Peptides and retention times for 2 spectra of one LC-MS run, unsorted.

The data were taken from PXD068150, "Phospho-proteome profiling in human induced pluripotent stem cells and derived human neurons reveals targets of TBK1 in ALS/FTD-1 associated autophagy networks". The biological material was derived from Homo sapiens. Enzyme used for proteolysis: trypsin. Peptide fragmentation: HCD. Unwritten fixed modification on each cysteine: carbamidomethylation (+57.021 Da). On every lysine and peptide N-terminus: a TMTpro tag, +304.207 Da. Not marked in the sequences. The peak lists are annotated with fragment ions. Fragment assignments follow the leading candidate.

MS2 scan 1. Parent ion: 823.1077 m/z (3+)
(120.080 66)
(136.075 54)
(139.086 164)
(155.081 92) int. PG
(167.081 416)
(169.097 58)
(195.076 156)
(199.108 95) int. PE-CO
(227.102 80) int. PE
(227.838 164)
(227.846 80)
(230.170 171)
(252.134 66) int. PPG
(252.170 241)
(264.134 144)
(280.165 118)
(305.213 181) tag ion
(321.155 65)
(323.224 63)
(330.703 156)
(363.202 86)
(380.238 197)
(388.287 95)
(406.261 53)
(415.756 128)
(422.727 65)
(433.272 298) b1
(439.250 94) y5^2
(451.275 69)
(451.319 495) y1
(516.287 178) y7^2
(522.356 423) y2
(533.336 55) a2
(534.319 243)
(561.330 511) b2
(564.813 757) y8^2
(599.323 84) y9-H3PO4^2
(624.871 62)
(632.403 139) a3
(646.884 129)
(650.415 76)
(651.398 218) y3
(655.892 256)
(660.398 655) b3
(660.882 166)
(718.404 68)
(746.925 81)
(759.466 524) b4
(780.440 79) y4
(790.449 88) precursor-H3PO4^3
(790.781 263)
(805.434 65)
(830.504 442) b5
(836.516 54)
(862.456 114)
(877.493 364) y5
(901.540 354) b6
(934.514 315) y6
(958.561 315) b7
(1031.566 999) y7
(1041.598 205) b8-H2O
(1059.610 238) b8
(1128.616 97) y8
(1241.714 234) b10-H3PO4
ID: QQVVAAGTLS[Phospho]PPGPEEAK, 99%
RT (min): 154.1

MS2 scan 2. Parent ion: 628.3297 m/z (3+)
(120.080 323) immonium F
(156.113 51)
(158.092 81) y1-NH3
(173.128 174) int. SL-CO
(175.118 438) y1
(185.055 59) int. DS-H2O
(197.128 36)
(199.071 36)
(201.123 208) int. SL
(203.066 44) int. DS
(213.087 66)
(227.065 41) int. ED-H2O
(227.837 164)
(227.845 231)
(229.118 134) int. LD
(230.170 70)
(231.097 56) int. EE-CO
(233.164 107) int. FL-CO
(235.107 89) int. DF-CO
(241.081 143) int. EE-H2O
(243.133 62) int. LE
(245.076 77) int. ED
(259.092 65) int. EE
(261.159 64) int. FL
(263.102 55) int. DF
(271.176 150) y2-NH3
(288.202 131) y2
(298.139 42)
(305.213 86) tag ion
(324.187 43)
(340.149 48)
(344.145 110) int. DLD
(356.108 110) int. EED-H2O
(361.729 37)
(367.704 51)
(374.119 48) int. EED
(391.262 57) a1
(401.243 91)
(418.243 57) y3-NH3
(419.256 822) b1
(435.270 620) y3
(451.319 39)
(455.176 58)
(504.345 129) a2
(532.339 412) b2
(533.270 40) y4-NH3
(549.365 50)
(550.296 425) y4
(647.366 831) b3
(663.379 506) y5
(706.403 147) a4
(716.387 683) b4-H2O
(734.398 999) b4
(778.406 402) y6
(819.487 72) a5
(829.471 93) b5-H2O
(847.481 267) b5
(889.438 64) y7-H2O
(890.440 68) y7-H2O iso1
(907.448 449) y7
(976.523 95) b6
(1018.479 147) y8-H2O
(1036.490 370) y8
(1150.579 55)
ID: NLDSLEEDLDFLR, 99%
RT (min): 211.3